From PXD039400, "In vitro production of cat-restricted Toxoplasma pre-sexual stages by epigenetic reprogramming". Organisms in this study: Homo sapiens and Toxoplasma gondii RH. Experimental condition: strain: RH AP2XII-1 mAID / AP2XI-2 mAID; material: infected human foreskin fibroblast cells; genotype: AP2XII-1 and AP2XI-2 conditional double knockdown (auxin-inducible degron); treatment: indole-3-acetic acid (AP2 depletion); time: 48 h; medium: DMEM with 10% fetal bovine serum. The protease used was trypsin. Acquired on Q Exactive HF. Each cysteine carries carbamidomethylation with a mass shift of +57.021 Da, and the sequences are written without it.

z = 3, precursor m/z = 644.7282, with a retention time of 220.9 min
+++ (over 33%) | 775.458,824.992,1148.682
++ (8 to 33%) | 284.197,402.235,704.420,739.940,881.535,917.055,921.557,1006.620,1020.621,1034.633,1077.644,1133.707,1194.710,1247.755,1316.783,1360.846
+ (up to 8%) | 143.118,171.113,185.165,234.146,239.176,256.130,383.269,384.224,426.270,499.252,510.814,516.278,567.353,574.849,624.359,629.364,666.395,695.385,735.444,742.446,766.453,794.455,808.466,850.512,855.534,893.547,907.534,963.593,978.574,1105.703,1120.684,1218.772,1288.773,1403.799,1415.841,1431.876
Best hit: VALVAAGRPIEILLNPASK
Chance of being right: 99%
Molecular formula: C88H154N24O24 | Theoretical neutral mass: 1931.1568 Da | Intensity explained: 53% | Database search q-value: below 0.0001 | Protein match: DnaK family protein (BN1205_067845, V4ZFG5) | Measured neutral mass: 1931.163 Da | Residues the ladder does not order: G7-R8, P9-E11, P16-A17, S18-K19
Identified fragments: 775.458 [y15++]; 824.992 [y16++]; 739.940 [y14++]; 1077.644 [b11]; 402.235 [y4]; 881.535 [y17++]; 704.420 [y13++]; 917.055 [y18++]; 1194.710 [y11]; 284.197 [b3]; 516.278 [y5]; 629.364 [y6]; 742.446 [y7]; 171.113 [b2]; 766.453 [y15-H2O++]; 234.146 [y2]; 855.534 [y8]; 143.118 [a2]; 499.252 [y5-NH3]; 384.224 [y4-H2O]; 256.130 [int. PAS]; 383.269 [b4]